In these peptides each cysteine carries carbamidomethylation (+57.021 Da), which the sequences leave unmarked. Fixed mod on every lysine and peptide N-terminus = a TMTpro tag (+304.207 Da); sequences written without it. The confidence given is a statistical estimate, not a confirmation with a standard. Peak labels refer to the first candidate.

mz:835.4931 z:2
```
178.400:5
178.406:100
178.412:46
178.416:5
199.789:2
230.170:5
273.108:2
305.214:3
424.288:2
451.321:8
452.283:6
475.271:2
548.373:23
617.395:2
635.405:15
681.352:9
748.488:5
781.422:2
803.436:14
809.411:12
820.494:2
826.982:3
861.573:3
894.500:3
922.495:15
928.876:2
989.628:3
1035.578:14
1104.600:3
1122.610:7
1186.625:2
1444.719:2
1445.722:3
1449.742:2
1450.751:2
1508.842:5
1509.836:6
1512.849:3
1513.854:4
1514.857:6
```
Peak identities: 305.214 -> tag ion; 424.288 -> a1+; 451.321 -> y1+; 452.283 -> b1+; 548.373 -> y2+; 617.395 -> y3-H2O+; 635.405 -> y3+; 681.352 -> b3+; 748.488 -> y4+; 781.422 -> a4+; 809.411 -> b4+; 826.982 -> prec-NH3++; 861.573 -> y5+; 894.500 -> a5+; 922.495 -> b5+; 989.628 -> y6+; 1035.578 -> b6+; 1104.600 -> b7-H2O+; 1122.610 -> b7+
Top hit: FNDQLISPK (near certain)
PTMs: only the fixed ones; Chemical formula: C64[13C]14H126N14[15N]4O21; Monoisotopic mass: 1668.9696 Da; Error: +1.2 ppm; Protein: Glucocorticoid modulatory element-binding protein 1 (GMEB1, Q9Y692); Taxon: Homo sapiens; Measured neutral mass: 1668.972 Da; Order not fixed by the main ion series: N2-D3

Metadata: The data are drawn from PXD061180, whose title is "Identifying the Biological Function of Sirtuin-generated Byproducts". The sample under study is from Homo sapiens. The digest was prepared with trypsin. Data were collected with HCD fragmentation on Orbitrap Fusion Lumos.